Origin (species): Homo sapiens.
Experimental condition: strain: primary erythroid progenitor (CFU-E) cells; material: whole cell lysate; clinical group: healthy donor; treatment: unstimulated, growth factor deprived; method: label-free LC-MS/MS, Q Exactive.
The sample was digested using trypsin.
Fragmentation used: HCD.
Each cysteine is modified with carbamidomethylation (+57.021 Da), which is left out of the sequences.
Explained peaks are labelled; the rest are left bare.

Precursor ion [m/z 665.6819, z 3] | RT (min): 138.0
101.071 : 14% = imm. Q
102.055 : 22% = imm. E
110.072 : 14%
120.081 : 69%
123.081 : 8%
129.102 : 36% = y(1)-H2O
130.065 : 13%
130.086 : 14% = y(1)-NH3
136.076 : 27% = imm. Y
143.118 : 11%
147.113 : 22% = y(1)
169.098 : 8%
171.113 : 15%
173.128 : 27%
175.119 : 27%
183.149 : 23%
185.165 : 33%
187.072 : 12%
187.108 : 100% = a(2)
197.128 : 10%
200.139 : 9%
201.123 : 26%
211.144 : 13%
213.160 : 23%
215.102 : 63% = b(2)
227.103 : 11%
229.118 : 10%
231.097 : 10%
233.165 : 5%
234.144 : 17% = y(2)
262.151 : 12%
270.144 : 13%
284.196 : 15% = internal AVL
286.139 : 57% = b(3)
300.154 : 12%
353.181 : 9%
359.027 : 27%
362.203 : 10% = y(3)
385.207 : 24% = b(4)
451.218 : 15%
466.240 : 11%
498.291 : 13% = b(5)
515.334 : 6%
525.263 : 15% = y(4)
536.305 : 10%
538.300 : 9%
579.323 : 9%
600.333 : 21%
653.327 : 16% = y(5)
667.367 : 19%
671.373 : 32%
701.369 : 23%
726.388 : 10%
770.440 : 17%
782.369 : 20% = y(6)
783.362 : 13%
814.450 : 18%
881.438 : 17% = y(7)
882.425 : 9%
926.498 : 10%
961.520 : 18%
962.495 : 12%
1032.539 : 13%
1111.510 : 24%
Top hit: DVAVLVSTVTEVEQYQSK
Certainty: firm, 99%
Close rivals: nothing close
Modified residues: none | From protein: Schlafen family member 13 (SLFN13, Q68D06) | Protein positions: 808-825 | Species: Homo sapiens | Observed mass: 1994.024 Da | Residues the ladder does not order: D1-V2, V6-E11